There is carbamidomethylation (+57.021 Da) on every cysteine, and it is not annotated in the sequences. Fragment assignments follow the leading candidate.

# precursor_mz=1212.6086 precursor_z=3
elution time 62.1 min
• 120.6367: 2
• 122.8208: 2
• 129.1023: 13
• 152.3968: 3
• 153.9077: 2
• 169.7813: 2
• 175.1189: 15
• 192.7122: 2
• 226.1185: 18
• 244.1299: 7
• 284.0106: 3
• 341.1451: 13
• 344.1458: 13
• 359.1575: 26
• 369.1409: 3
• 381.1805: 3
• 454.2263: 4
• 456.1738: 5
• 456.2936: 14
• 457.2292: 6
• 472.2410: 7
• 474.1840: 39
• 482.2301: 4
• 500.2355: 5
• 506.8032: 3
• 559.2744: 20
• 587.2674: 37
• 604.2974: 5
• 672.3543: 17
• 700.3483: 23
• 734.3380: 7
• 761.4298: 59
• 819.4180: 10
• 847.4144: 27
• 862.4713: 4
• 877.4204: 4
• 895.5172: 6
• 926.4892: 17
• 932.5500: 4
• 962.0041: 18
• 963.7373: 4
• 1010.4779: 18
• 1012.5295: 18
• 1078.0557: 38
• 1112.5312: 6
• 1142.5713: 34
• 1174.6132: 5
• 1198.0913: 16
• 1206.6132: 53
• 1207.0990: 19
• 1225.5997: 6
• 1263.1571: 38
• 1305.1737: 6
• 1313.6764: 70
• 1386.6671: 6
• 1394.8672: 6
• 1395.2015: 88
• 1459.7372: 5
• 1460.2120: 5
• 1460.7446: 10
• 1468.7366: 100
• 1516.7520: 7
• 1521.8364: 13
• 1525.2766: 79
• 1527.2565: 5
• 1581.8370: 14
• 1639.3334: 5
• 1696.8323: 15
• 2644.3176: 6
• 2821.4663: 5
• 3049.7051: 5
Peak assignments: y1 +R 175.1189; y4 +PAL 456.2936; y13 1521.8364; y13 2+ 761.4298; y15 2+ +SD 862.4713; y17 2+ +GA 926.4892; y18 2+ +A 962.0041; y19 2+ +T 1012.5295; y20 2+ +M 1078.0557; y21 2+ +E 1142.5713; y22 2+ +Q 1206.6132; y23 2+ +L 1263.1571; y24 2+ +T 1313.6764; y25 2+ +Y 1395.2015; y26 2+ +F 1468.7366; y27 2+ +L 1525.2766; y28 2+ +I 1581.8370; y29 2+ +D 1639.3334; y30 2+ +D 1696.8323; b2 +DK 244.1299; b3 +D 359.1575; b4 +D 474.1840; b5 +I 587.2674; b6 +L 700.3483; b7 +F 847.4144; b8 +Y 1010.4779; y8-NH3 895.5172; y22-NH3 2+ 1198.0913; y24-NH3 2+ 1305.1737; y25-NH3 2+ 1386.6671; y26-H2O 2+ 1459.7372; y26-NH3 2+ 1460.2120; y27-NH3 2+ 1516.7520; b2-H2O 226.1185; b3-H2O 341.1451; b4-H2O 456.1738; b10-NH3 2+ 604.2974; a5 559.2744; a6 672.3543; int(DDI) 344.1458; int(DDIL) 457.2292; int(KDDI) 472.2410
Rank 1: DKDDILFYTLQEMTAGASDYFSLVSVNRPALR
Estimated confidence: 0.99
Other possibilities: none
PTMs: none
Chemical formula: C162H251N41O52S
Monoisotopic mass: 3634.7977 Da
Precursor error: +1.7 ppm
Share of listed intensity explained: 87%
Protein: Cadherin-related family member 5 (CDHR5, Q9HBB8)
Measured neutral mass: 3634.804 Da

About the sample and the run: The material is from Homo sapiens. Cleaved with trypsin. MS2 fragmentation method: HCD.